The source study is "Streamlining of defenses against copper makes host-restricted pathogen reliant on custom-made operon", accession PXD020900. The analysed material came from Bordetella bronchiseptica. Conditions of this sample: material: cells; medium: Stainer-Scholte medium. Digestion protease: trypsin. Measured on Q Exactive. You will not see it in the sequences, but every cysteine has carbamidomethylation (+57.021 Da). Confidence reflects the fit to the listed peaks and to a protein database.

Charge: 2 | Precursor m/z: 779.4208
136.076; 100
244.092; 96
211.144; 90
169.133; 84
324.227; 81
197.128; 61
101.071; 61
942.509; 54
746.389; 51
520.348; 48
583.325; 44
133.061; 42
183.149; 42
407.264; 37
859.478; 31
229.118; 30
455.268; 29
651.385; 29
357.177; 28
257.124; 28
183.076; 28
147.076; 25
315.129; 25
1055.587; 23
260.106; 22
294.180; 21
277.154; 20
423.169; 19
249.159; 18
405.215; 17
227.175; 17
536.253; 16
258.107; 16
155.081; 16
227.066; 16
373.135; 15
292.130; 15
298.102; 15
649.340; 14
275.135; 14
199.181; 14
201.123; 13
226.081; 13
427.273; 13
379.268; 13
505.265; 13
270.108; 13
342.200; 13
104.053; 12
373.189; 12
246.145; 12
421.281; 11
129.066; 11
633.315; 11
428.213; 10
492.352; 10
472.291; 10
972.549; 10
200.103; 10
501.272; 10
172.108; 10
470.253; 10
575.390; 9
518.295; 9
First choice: PVPLLMQYLLDQAG (confidence 0.99)
Calculated mass: 1556.8273 Da
Precursor mass error: -0.1 ppm
Matched intensity: 60%
Protein: Probable cytosol aminopeptidase (pepA, Q7WD42)
Residues: 486-499
Protein's organism: Bordetella bronchiseptica
Observed mass: 1556.827 Da
Stretches of unproven order: P1-V2, Q7-Y8, L10-D11, A13-G14
Labelled peaks: 101.071 [immonium Q], 104.053 [immonium M], 129.066 [y_2-H2O+], 136.076 [immonium Y], 147.076 [y_2+], 169.133 [a_2+], 197.128 [b_2+], 257.124 [y_3-H2O+], 258.107 [y_3-NH3+], 275.135 [y_3+], 294.180 [b_3+], 315.129 [DQA internal], 324.227 [PLL internal], 342.200 [LLD internal], 357.177 [LDQ internal], 373.135 [y_4-NH3+], 373.189 [LMQ internal], 379.268 [a_4+], 405.215 [QYL internal], 407.264 [b_4+], 423.169 [MQY internal], 428.213 [LDQA internal], 455.268 [PLLM internal], 492.352 [a_5+], 505.265 [YLLD internal], 518.295 [QYLL internal], 520.348 [b_5+], 536.253 [LMQY internal], 583.325 [PLLMQ internal], 651.385 [b_6+], 746.389 [PLLMQY internal], 942.509 [b_8+], 1055.587 [b_9+]